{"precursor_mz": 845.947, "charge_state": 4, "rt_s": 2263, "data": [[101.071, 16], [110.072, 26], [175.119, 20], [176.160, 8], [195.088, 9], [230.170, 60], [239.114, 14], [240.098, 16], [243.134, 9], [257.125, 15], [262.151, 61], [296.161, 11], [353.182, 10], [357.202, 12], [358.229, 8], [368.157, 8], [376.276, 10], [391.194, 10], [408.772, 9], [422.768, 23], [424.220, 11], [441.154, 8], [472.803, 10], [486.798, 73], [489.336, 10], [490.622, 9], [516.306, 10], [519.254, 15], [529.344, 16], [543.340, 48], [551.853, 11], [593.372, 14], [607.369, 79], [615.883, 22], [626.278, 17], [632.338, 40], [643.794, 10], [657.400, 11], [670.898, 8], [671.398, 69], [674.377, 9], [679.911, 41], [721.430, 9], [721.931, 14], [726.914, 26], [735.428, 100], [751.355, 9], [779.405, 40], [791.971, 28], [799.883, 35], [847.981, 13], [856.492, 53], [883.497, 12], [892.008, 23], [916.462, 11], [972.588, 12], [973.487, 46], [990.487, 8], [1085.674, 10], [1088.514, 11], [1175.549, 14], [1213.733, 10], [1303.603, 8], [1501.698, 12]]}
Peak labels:
- 175.119: y1 +R
- 262.151: y2 +S
- 391.194: y3 +E
- 519.254: y4 +Q
- 632.338: y5 +L
- 779.405: y6 +F
- 916.462: y7 +H
- 973.487: y8 +G
- 1088.514: y9 +D
- 1175.549: y10 +S
- 1303.603: y11 +Q
- 1501.698: y13 +PT
- 751.355: y13++
- 799.883: y14++ +P
- 358.229: b1 +(+229.16)-Q
- 422.768: b3++ +K(+229.16)E
- 972.588: b4 +Q
- 486.798: b4++
- 1085.674: b5 +L
- 543.340: b5++
- 1213.733: b6 +Q
- 607.369: b6++
- 671.398: b7++ +Q
- 735.428: b8++ +Q
- 791.971: b9++ +L
- 856.492: b10++ +E
- 892.008: b11++ +A
- 643.794: y11-NH3++
- 726.914: b8-NH3++
- 847.981: b10-NH3++
- 883.497: b11-NH3++
- 195.088: GH internal
- 243.134: LE internal
- 257.125: QQ internal
- 296.161: PPT internal
- 424.220: PPTQ internal
- 626.278: PPTQSD internal
- 101.071: imm Q
- 110.072: imm H
- 230.170: whole tag
Call: (+229.16)-QK(+229.16)EQLQQQLEAPPTQSDGHFLQESR
Posterior probability: 0.99
Mods: a TMT 6/10/11-plex tag on the N-terminus and a TMT 6/10/11-plex tag on K2
Explained intensity: 79%
Bonds covered: 22 of 24
From protein: Syncoilin (Sync, Q9EPM5)
Species: Mus musculus
Precursor neutral mass: 3379.759 Da
Order taken from the database: K2-E3, P13-T14

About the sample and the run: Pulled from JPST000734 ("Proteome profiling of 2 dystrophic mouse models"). The sample is from Mus musculus. Sample details: strain: C57BL/6 background; material: tibialis anterior muscle; health: mixed: healthy and Duchenne muscular dystrophy models; time: 16 weeks of age; multiplexed genotypes: wild type, mdx, mdx52 (3 mice each); fraction: IEF fraction 69. The peptides come from proteins digested with trypsin. Fragmentation: HCD; instrument: Q Exactive.